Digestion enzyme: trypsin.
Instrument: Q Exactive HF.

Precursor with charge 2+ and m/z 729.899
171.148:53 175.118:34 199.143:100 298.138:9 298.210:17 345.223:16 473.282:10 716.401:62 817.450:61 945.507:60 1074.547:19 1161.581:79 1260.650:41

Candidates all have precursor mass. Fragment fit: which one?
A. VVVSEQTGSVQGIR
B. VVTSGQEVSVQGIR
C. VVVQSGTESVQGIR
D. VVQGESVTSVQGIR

VVVSEQTGSVQGIR (A). Matched ions (b and y): 11 for A, 5 for B, 7 for C and 5 for D.

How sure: confident
Labelled peaks: b2 199.143 | y11 1161.581 | y7 716.401 | y8 817.450 | y9 945.507 | a2 171.148 | y12 1260.650 | y1 175.118 | y10 1074.547 | b3 298.210 | y3 345.223 | y4 473.282